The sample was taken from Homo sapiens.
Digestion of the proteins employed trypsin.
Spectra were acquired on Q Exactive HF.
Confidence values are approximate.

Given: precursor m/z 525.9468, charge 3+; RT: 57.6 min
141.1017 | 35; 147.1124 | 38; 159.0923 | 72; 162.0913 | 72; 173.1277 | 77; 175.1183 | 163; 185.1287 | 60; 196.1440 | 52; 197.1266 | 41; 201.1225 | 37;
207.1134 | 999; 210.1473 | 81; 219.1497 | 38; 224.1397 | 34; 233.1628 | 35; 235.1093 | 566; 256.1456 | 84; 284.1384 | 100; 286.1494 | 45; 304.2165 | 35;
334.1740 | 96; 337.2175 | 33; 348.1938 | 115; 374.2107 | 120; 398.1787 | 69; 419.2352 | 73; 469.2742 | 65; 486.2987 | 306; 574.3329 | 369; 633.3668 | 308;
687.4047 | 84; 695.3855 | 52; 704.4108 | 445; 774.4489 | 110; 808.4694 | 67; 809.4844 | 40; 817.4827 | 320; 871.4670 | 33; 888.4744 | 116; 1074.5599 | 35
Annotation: [(175.12, "y1"), (374.21, "y3"), (574.33, "y5"), (687.40, "y6"), (774.45, "y7"), (888.47, "y8"), (1074.56, "y9"), (235.11, "b2"), (334.17, "b3"), (286.15, "y2-NH3"), (871.47, "y8-NH3"), (207.11, "a2"), (173.13, "internal-SL-CO"), (185.13, "internal-LA"), (201.12, "internal-SL"), (284.14, "internal-PW"), (398.18, "internal-PWN"), (159.09, "Imm-W")]
Assignment: SFVAPWNSLSLAQR
Estimated probability: 99%
Formula: C72H110N20O20; Calculated monoisotopic mass: 1574.8205 Da; Matched intensity: 57%; Bonds covered: 9 of 13; Protein: Metalloproteinase inhibitor 1 (TIMP1, P01033); Location: 123-136; Taxon: Homo sapiens; Neutral mass: 1574.819 Da; Specificity: one end was not made by the enzyme